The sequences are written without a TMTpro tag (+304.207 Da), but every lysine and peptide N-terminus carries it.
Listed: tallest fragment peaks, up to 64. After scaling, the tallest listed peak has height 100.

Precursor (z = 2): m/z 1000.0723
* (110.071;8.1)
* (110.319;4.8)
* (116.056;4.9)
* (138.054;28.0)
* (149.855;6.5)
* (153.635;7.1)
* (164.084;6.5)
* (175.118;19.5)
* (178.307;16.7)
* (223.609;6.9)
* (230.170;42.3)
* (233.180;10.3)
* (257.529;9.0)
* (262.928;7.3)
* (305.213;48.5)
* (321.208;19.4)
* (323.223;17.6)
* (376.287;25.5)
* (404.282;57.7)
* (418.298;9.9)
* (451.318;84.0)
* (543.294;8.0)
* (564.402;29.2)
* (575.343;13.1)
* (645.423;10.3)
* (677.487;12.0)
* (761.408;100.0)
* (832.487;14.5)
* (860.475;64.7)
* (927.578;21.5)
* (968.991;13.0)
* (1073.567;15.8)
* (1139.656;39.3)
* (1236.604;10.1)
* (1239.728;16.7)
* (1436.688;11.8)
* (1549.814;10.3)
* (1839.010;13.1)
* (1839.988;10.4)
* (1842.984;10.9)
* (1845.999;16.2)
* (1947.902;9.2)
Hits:
1. VGNADVPDYSLLK 99%
Mods: only the fixed ones
Share of listed intensity explained: 57%
Backbone bonds with an ion: 8 of 12
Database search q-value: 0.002
Protein: Host cell factor 2 (Hcfc2, Q9D968)
Location: 556-568
Precursor neutral mass: 1998.130 Da
Order taken from the database: G2-N3, A4-D5, P7-D8, Y9-S10
Fragment ions:
* (110.071;8.1) = unassigned
* (110.319;4.8) = unassigned
* (116.056;4.9) = unassigned
* (138.054;28.0) = unassigned
* (149.855;6.5) = unassigned
* (153.635;7.1) = unassigned
* (164.084;6.5) = unassigned
* (175.118;19.5) = unassigned
* (178.307;16.7) = unassigned
* (223.609;6.9) = unassigned
* (230.170;42.3) = unassigned
* (233.180;10.3) = unassigned
* (257.529;9.0) = unassigned
* (262.928;7.3) = unassigned
* (305.213;48.5) = whole tag
* (321.208;19.4) = unassigned
* (323.223;17.6) = unassigned
* (376.287;25.5) = a1
* (404.282;57.7) = b1
* (418.298;9.9) = unassigned
* (451.318;84.0) = y1
* (543.294;8.0) = unassigned
* (564.402;29.2) = y2
* (575.343;13.1) = b3
* (645.423;10.3) = unassigned
* (677.487;12.0) = y3
* (761.408;100.0) = b5
* (832.487;14.5) = a6
* (860.475;64.7) = b6
* (927.578;21.5) = y5
* (968.991;13.0) = unassigned
* (1073.567;15.8) = unassigned
* (1139.656;39.3) = y7
* (1236.604;10.1) = unassigned
* (1239.728;16.7) = unassigned
* (1436.688;11.8) = unassigned
* (1549.814;10.3) = unassigned
* (1839.010;13.1) = unassigned
* (1839.988;10.4) = unassigned
* (1842.984;10.9) = unassigned
* (1845.999;16.2) = unassigned
* (1947.902;9.2) = unassigned

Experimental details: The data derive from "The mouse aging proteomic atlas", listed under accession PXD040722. The sample material stems from Mus musculus. Experimental condition: strain: C57BL/6J; genotype: wild type; mixed in run: ages 6, 15, 24 and 30 months. The digestion used trypsin. The peptides were measured on Orbitrap Fusion Lumos.